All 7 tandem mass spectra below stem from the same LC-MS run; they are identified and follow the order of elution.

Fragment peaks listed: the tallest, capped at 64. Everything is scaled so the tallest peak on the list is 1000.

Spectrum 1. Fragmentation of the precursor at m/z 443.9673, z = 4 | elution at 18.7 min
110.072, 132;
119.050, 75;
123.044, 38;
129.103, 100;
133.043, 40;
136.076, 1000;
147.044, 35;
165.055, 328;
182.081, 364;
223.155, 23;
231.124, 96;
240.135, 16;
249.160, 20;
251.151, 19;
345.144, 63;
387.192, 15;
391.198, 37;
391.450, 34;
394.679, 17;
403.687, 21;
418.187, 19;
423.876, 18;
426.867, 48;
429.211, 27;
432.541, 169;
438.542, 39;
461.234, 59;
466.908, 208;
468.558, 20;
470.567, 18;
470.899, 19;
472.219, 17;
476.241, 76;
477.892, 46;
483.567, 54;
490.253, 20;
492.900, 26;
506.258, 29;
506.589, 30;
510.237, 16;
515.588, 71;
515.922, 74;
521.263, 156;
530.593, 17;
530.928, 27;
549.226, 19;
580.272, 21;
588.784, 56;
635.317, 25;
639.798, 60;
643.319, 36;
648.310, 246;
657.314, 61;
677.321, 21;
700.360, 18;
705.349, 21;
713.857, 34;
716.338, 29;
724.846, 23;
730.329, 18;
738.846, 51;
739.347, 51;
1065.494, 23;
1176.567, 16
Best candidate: C[+57.0215]TRMKENQKHIYY picked at isotope +2
Confidence in the match: very high
Other candidates: -
Calculated monoisotopic mass: 1769.8341 Da
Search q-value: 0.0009
Labelled peaks:
y1: 182.08
y2: 345.14
b3: 418.19
b4: 549.23
b5: 677.32
b6²⁺: 403.69
b9: 1176.57
b9²⁺: 588.78
b10²⁺: 657.31
b10³⁺: 438.54
b11²⁺: 713.86
b11³⁺: 476.24
b12³⁺: 530.59
b6-H2O²⁺: 394.68
b9-NH3²⁺: 580.27
b10-H2O²⁺: 648.31
b11-NH3²⁺: 705.35
a1: 133.04
internal-HI-CO: 223.16
internal-HI: 251.15
immonium H: 110.07
immonium Y: 136.08
b12³⁺+i: 530.93

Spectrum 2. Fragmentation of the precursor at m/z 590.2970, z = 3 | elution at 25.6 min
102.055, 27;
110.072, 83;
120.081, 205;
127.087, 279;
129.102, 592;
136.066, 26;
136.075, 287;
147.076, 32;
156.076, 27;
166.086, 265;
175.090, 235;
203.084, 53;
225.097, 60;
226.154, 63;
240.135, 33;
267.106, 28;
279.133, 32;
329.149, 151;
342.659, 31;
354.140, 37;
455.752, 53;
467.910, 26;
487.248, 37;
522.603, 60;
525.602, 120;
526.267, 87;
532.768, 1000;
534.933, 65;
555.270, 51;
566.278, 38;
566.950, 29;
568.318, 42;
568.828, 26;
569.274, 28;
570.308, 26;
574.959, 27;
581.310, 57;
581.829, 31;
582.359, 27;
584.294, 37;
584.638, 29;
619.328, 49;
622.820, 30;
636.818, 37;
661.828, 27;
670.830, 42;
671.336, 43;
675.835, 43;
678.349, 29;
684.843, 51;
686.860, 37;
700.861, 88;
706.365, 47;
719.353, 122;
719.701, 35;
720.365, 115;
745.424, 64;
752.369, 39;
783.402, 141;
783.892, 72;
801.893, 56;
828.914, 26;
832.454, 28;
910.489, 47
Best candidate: AMKSHESSPKKEVYF picked at isotope +1
Confidence in the match: very high
Other candidates: -
Calculated monoisotopic mass: 1766.8662 Da
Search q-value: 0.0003
Labelled peaks:
y1: 166.09
y2: 329.15
y7: 910.49
y7²⁺: 455.75
y11²⁺: 675.84
y12²⁺: 719.35
y13²⁺: 783.40
y13³⁺: 522.60
y14³⁺: 566.28
b2: 203.08
b5: 555.27
b6²⁺: 342.66
b12²⁺: 670.83
b13²⁺: 720.37
b14²⁺: 801.89
b12-H2O²⁺: 661.83
a2: 175.09
internal-SHE: 354.14
internal-PKKEV: 582.36
internal-PKKEVY: 745.42
immonium E: 102.06
immonium H: 110.07
immonium F: 120.08
immonium Y: 136.08
b12²⁺+i: 671.34

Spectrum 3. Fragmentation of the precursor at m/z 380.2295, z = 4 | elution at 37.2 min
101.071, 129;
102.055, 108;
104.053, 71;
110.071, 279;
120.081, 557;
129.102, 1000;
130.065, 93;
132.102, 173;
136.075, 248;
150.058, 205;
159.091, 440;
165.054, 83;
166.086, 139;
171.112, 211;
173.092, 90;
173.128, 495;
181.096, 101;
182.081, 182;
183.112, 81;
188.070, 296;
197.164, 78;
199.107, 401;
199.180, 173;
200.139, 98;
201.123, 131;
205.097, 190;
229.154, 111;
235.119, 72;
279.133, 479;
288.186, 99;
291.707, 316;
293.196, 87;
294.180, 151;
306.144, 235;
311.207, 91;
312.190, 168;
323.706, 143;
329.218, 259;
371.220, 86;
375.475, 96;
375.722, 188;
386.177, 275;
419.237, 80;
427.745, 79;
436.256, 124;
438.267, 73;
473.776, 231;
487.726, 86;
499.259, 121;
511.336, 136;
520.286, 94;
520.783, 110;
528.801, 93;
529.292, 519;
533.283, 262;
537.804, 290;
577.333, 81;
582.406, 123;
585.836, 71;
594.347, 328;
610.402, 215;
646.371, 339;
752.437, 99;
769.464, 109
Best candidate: KSILQERVKKTW picked at isotope +2
Confidence in the match: high
Other candidates: -
Calculated monoisotopic mass: 1514.8933 Da
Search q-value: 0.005
Labelled peaks:
y1: 205.10
y2: 306.14
y7²⁺: 473.78
y8²⁺: 537.80
y9²⁺: 594.35
b3: 329.22
y8-H2O²⁺: 528.80
y8-NH3²⁺: 529.29
y9-NH3²⁺: 585.84
b2-NH3: 199.11
b3-H2O: 311.21
b3-NH3: 312.19
precursor-NH3⁴⁺: 375.48
immonium Q: 101.07
immonium E: 102.06
immonium W: 159.09
precursor-NH3⁴⁺+i: 375.72

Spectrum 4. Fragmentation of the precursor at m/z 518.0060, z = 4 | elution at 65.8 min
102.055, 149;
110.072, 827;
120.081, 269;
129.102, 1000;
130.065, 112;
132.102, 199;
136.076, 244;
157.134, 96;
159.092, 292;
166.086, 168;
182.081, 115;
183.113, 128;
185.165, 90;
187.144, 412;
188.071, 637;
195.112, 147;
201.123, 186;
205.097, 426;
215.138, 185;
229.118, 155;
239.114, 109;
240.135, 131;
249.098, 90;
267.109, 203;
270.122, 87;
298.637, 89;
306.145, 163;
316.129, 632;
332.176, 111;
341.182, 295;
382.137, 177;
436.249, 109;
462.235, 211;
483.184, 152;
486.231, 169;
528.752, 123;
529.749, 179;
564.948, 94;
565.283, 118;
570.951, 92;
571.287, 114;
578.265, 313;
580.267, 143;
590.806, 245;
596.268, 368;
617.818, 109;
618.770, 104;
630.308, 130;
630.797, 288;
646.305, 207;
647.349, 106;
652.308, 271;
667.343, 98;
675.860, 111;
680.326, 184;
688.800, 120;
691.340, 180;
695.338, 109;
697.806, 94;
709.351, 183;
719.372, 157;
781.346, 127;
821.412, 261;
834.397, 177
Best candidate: LDEHTLVTTSHDASVKEW picked at isotope +1
Confidence in the match: very high
Other candidates: -
Calculated monoisotopic mass: 2066.9909 Da
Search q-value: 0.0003
Labelled peaks:
y1: 205.10
y3: 462.24
y6: 719.37
y7: 834.40
y8²⁺: 486.23
y9²⁺: 529.75
y10²⁺: 580.27
y11²⁺: 630.80
y12²⁺: 680.33
y15³⁺: 570.95
y17³⁺: 652.31
b2: 229.12
b5: 596.27
b5²⁺: 298.64
b6: 709.35
y2-H2O: 316.13
b6-H2O: 691.34
a2: 201.12
internal-TL-CO: 187.14
internal-TL: 215.14
internal-HT: 239.11
internal-EH-H2O: 249.10
internal-EH: 267.11
internal-DEH: 382.14
internal-DEHT: 483.18
immonium E: 102.06
immonium H: 110.07
immonium W: 159.09
y15³⁺+i: 571.29

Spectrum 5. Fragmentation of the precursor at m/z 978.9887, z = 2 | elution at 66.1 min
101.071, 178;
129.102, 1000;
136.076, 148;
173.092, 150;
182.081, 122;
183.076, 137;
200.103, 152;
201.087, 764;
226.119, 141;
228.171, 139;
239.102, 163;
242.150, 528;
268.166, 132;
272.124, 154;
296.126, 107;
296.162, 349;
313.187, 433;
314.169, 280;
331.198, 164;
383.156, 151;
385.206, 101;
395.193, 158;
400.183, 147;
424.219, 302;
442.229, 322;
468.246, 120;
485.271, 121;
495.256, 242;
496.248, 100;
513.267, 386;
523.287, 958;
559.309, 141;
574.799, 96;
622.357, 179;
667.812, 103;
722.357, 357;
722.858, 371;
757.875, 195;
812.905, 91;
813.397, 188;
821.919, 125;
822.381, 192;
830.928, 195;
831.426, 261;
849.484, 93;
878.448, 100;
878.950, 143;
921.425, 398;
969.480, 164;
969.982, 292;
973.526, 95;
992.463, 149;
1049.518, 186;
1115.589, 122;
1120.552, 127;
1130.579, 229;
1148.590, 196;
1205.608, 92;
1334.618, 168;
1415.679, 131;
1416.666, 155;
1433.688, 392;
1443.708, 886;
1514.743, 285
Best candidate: EALQAPAC[+57.0215]HENLVKVGGY picked at isotope +1
Confidence in the match: very high
Other candidates: -
Calculated monoisotopic mass: 1954.9571 Da
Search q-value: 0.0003
Labelled peaks:
y1: 182.08
y2: 239.10
y3: 296.13
y4: 395.19
y5: 523.29
y6: 622.36
y8: 849.48
y10: 1115.59
y13: 1443.71
y13²⁺: 722.36
y14: 1514.74
y14²⁺: 757.88
y16²⁺: 878.45
b2: 201.09
b3: 314.17
b4: 442.23
b5: 513.27
b12: 1334.62
b12²⁺: 667.81
b13: 1433.69
b15²⁺: 830.93
y15-H2O²⁺: 812.91
y15-NH3²⁺: 813.40
b2-H2O: 183.08
b3-H2O: 296.16
b4-H2O: 424.22
b5-H2O: 495.26
b13-H2O: 1415.68
b13-NH3: 1416.67
b17-H2O²⁺: 878.95
a2: 173.09
a5: 485.27
precursor-H2O²⁺: 969.48
precursor-NH3²⁺: 969.98
internal-QA: 200.10
internal-VK: 228.17
internal-LQ: 242.15
internal-ALQ: 313.19
immonium Q: 101.07
immonium Y: 136.08
y13²⁺+i: 722.86
b15²⁺+i: 831.43

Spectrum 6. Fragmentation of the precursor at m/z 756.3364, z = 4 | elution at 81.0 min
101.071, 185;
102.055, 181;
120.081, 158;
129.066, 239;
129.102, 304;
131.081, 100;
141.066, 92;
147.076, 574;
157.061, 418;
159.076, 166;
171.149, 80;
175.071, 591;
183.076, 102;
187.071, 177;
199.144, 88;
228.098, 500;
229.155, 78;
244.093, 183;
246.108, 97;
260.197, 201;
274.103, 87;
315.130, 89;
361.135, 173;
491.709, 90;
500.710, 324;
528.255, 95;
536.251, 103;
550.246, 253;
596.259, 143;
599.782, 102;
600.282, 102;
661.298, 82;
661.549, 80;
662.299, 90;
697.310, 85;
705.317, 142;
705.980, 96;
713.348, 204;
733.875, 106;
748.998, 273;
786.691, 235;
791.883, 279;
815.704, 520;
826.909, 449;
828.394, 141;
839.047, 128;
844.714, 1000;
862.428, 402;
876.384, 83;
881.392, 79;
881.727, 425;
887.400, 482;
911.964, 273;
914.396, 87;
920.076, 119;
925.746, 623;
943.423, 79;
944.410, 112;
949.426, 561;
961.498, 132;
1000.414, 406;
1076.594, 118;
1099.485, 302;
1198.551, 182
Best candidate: SSADQSSLMEESADQAQRRDDMLRMY picked at isotope +2
Confidence in the match: high
Other candidates: -
Calculated monoisotopic mass: 3019.3070 Da
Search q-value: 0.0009
Labelled peaks:
y5: 713.35
y12²⁺: 791.88
y12³⁺: 528.26
y16³⁺: 662.30
y17³⁺: 705.32
y18³⁺: 749.00
y19³⁺: 786.69
y20³⁺: 815.70
y21³⁺: 844.71
y22³⁺: 887.40
y23³⁺: 925.75
y24³⁺: 949.43
b2: 175.07
b3: 246.11
b4: 361.14
b2-H2O: 157.06
b3-H2O: 228.10
a2: 147.08
internal-SA-CO: 131.08
internal-SA-H2O: 141.07
internal-SA: 159.08
internal-AD: 187.07
internal-DQ: 244.09
internal-SAD: 274.10
internal-ADQ: 315.13
immonium Q: 101.07
immonium E: 102.06

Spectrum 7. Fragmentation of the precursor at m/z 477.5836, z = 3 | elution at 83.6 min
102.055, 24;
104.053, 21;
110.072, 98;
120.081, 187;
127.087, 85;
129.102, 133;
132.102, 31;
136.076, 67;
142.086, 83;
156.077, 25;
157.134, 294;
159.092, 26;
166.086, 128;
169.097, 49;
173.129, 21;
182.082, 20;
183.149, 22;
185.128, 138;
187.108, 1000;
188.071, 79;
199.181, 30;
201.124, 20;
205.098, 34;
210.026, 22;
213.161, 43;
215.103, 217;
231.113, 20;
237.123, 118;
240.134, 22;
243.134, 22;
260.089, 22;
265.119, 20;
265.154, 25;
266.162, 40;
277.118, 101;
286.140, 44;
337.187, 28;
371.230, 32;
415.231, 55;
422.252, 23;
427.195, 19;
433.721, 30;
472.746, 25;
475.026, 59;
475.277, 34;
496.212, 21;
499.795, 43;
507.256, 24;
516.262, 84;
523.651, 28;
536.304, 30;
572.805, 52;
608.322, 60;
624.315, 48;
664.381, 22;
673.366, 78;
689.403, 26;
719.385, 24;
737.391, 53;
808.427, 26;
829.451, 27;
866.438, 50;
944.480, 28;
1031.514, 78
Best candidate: DVALSDGVHKIEF picked at isotope +1
Confidence in the match: very high
Other candidates: -
Calculated monoisotopic mass: 1428.7249 Da
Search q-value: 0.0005
Labelled peaks:
y1: 166.09
y4: 536.30
y5: 673.37
y5²⁺: 337.19
y7: 829.45
y7²⁺: 415.23
y8: 944.48
y8²⁺: 472.75
y9: 1031.51
y9²⁺: 516.26
y10²⁺: 572.81
y11²⁺: 608.32
b2: 215.10
b3: 286.14
y2-H2O: 277.12
y9-H2O²⁺: 507.26
b12-NH3²⁺: 624.32
a2: 187.11
internal-AL-CO: 157.13
internal-LS-CO: 173.13
internal-AL: 185.13
internal-LS: 201.12
internal-IE: 243.13
internal-SDG: 260.09
internal-HK: 266.16
internal-KIE: 371.23
internal-GVHK: 422.25
immonium E: 102.06
immonium H: 110.07
immonium F: 120.08

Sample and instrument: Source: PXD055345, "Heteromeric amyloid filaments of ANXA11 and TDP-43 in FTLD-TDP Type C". The sample analysed here came from Homo sapiens. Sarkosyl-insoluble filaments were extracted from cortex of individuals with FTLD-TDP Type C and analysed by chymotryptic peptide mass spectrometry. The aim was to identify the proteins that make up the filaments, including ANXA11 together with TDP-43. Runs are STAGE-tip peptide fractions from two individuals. Sarkosyl-insoluble filaments, HFIP disassembly, urea, reduction/alkylation, chymotrypsin digestion, STAGE-tip fractionation (5-60% MeCN), nanoLC C18, Q Exactive Plus, DDA top15. The proteins had been digested by chymotrypsin. Fragmentation was carried out by HCD, with Q Exactive Plus as the instrument.